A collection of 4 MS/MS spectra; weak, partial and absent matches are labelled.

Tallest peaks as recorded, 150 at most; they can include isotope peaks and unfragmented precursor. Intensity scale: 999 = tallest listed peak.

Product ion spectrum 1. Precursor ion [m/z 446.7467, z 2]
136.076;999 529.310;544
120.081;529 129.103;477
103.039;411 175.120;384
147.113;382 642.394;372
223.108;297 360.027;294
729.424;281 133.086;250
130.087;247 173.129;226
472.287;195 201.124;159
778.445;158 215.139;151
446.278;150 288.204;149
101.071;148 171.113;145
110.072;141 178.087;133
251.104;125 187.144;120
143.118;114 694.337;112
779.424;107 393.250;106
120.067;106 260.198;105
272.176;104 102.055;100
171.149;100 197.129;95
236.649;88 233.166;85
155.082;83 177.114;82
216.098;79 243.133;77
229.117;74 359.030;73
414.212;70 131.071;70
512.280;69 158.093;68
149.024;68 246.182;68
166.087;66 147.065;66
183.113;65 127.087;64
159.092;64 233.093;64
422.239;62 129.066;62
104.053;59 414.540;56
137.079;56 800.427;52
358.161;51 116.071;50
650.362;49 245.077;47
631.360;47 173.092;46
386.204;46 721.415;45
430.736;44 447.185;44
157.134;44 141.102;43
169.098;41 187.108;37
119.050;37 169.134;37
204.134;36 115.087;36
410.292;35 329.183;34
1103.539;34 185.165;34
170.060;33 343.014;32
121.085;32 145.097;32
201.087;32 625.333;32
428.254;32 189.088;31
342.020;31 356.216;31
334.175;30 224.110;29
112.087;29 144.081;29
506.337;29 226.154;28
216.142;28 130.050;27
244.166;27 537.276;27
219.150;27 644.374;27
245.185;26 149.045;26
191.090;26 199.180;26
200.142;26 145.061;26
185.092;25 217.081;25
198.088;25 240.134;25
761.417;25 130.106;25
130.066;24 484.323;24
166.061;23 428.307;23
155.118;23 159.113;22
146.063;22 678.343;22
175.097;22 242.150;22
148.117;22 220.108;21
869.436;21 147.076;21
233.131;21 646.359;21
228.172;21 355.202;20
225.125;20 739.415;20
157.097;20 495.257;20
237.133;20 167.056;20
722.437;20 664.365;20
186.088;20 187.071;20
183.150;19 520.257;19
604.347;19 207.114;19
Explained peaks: 112.087 [Imm-R-NH3]; 136.076 [Imm-Y]; 137.079 [Imm-Y isotope]; 158.093 [y1-NH3]; 175.120 [y1]; 223.108 [a2]; 224.110 [a2 isotope]; 233.093 [b2-H2O]; 236.649 [y4++]; 251.104 [b2]; 288.204 [y2]; 356.216 [y7-H2O++]; 472.287 [y4]; 512.280 [y5-NH3]; 529.310 [y5]; 642.394 [y6]; 729.424 [y7]
Candidates, best first:
  YSLGPSLR | 0.90

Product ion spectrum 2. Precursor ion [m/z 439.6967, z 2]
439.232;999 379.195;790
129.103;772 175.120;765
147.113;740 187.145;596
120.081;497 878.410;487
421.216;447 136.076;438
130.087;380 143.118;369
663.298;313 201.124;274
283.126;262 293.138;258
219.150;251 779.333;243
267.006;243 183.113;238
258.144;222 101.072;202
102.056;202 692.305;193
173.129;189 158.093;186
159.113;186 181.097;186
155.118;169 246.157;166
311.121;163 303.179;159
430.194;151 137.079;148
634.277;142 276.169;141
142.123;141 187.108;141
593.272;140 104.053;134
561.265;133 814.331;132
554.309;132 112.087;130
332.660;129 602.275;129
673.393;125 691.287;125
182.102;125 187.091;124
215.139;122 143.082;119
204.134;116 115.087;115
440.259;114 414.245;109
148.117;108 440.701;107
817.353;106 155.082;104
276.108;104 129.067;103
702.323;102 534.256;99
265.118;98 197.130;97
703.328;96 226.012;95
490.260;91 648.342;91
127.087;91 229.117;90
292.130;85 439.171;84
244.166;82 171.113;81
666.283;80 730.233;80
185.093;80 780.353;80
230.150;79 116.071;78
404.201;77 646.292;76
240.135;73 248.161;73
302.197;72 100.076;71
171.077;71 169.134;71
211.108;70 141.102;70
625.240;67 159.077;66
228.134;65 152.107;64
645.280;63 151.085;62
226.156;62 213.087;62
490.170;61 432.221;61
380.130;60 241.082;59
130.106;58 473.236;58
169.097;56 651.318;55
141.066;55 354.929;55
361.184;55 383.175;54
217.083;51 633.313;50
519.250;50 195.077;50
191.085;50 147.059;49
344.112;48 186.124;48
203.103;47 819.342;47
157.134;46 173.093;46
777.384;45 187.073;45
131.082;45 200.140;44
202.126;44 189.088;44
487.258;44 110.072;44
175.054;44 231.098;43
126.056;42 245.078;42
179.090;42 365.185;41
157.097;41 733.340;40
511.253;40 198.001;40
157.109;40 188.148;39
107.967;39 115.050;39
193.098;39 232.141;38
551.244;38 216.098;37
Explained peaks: 102.056 [Imm-E]; 112.087 [Imm-R-NH3]; 157.109 [y1-H2O]; 158.093 [y1-NH3]; 175.120 [y1]; 203.103 [a2]; 213.087 [b2-H2O]; 231.098 [b2]; 246.157 [y2]; 361.184 [y3]; 432.221 [y4]; 519.250 [y5]
Candidates, best first:
  TEESADAR | 0.35
  another sequence or form | 0.65

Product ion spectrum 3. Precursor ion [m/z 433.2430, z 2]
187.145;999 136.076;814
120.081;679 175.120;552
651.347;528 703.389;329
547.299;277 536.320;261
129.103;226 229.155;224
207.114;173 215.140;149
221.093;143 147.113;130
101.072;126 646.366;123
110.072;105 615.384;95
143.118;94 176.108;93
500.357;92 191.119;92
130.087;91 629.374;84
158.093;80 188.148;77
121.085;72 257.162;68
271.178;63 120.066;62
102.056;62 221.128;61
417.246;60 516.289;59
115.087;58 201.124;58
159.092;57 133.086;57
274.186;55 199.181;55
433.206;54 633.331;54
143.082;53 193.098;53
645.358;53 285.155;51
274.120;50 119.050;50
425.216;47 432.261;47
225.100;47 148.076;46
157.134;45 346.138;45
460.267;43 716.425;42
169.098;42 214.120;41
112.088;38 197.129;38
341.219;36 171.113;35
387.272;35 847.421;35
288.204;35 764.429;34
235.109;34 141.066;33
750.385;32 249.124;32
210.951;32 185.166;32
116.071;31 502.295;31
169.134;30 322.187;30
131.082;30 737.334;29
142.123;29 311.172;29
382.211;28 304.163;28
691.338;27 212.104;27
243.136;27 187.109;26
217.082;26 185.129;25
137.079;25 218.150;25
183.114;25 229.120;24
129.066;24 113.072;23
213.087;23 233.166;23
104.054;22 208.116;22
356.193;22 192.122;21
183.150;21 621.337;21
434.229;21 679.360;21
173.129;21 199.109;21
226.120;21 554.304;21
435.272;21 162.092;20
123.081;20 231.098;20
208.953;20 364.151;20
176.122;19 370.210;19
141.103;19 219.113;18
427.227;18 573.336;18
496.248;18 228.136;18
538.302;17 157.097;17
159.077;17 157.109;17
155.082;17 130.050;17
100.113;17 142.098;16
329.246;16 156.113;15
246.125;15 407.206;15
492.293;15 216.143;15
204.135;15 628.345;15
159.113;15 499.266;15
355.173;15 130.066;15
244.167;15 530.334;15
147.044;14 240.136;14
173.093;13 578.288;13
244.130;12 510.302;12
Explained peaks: 112.088 [Imm-R-NH3]; 120.081 [Imm-F]; 121.085 [Imm-F isotope]; 157.109 [y1-H2O]; 158.093 [y1-NH3]; 175.120 [y1]; 176.122 [y1 isotope]; 187.145 [a2]; 188.148 [a2 isotope]; 197.129 [b2-H2O]; 215.140 [b2]; 216.143 [b2 isotope]; 271.178 [y2-NH3]; 288.204 [y2]; 346.138 [int. DTF-H2O]; 364.151 [int. DTF]; 435.272 [y3]; 536.320 [y4]; 578.288 [b5]; 633.331 [y5-H2O]; 651.347 [y5]; 764.429 [y6]
Candidates, best first:
  TLDTFLR | 0.80
  another sequence or form | 0.20

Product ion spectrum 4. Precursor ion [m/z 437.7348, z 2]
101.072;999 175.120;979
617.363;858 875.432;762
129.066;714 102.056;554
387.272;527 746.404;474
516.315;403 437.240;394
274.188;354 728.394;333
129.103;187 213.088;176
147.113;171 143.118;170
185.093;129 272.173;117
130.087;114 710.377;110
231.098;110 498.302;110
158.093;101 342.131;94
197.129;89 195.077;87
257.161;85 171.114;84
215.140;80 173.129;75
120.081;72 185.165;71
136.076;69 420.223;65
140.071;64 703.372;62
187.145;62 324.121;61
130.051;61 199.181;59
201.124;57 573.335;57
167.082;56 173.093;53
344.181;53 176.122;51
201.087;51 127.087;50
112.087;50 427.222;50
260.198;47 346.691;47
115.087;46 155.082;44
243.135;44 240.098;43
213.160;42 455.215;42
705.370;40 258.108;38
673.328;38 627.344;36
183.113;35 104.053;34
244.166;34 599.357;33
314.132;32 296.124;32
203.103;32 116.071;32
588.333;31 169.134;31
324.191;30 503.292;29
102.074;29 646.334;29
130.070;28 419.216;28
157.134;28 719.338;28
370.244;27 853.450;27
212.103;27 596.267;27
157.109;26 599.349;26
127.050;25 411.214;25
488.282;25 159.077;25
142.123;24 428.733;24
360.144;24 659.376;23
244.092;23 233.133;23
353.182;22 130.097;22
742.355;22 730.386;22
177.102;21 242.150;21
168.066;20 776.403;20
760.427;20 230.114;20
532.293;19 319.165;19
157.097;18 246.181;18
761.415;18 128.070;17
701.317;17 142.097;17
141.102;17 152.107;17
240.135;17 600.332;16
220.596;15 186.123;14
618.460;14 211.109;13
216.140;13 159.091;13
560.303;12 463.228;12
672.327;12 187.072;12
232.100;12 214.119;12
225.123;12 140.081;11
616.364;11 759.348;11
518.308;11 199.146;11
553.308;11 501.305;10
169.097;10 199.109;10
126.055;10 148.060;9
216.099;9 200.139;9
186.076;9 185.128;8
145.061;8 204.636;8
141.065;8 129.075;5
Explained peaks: 101.072 [a2]; 102.056 [Imm-E]; 102.074 [a2 isotope]; 112.087 [Imm-R-NH3]; 129.066 [b2]; 157.109 [y1-H2O]; 158.093 [y1-NH3]; 173.093 [int. AE-CO]; 175.120 [y1]; 176.122 [y1 isotope]; 185.165 [int. LV-CO]; 201.087 [int. AE]; 203.103 [int. ET-CO]; 213.088 [int. ET-H2O]; 213.160 [int. LV]; 215.140 [int. EL-CO]; 225.123 [int. EL-H2O]; 230.114 [a3]; 231.098 [int. ET]; 232.100 [int. ET isotope]; 240.098 [b3-H2O]; 243.135 [int. EL]; 257.161 [y2-NH3]; 258.108 [b3]; 274.188 [y2]; 342.131 [int. ETE-H2O]; 344.181 [int. TEL]; 360.144 [int. ETE]; 370.244 [y3-NH3]; 387.272 [y3]; 428.733 [precursor-H2O++]; 498.302 [y4-H2O]; 516.315 [y4]; 599.349 [y5-H2O]; 600.332 [y5-NH3]; 617.363 [y5]; 728.394 [y6-H2O]; 746.404 [y6]
Candidates, best first:
  GAETELVR | 0.95

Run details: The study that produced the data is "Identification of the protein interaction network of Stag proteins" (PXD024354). Origin (species): Homo sapiens. The study maps chromatin-bound STAG1 (SA1) interaction partners in HCT116 cells with and without acute auxin-induced RAD21 (cohesin) degradation. SA1 immunoprecipitations from untreated, auxin-treated, control siRNA and SA1 siRNA cells, plus IgG mock pulldowns, were compared by label-free quantification in three biological replicates. Conditions of this sample: strain: HCT116 RAD21-mAID-mClover OsTIR1; material: chromatin-bound protein immunoprecipitate. Protease used: trypsin. Measurements were performed with Q Exactive as the instrument. Fragment peaks have been charge-reduced to 1+ wherever their charge could be determined.